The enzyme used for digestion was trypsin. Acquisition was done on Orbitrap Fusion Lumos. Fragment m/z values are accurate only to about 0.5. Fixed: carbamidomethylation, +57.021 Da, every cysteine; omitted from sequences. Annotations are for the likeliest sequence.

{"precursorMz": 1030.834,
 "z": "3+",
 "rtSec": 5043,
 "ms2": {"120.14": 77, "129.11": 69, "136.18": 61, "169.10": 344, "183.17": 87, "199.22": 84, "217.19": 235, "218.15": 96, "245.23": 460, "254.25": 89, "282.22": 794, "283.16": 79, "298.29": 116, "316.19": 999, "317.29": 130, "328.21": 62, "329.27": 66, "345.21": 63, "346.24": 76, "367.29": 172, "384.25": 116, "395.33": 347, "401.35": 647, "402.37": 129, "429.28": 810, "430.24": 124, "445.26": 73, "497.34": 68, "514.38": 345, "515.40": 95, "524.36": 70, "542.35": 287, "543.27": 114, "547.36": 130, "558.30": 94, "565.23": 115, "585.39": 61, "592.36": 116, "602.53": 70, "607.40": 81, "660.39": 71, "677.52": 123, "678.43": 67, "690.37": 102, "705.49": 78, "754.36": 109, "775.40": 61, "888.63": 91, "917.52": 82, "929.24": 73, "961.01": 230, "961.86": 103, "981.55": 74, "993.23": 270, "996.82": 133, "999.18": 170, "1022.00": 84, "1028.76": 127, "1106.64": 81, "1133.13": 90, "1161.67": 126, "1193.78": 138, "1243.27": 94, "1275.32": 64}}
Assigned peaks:
346.24	y3 +QAK
607.40	y5 +NM[Oxidation]
754.36	y6 +M[Oxidation]
981.55	y8 +QV
592.36	y15+++
993.23	y17++ +PI
1028.76	y18++ +A
1193.78	y22++
1275.32	y23++ +Y
245.23	b2 +FP
316.19	b3 +A
429.28	b4 +I
542.35	b5 +I
705.49	b6 +Y
1106.64	b11
129.11	y1-H2O
328.21	y3-H2O
329.27	y3-NH3
298.29	b3-H2O
524.36	b5-H2O
217.19	a2
514.38	a5
401.35	a4 or b8-H2O++
136.18	immonium Y
430.24	b4 iso1
543.27	b5 iso1
Top hit: FPAIIYGGSEAPIAIELDHDQVM[Oxidation]NM[Oxidation]QAK
Conf.: 0.90
Next best: none close
Modified residues: oxidation on M23 and oxidation on M25 | Formula: C136H212N34O44S2 | Calculated monoisotopic mass: 3089.4838 Da | Explained intensity: 53% | Backbone bonds with an ion: 12 of 27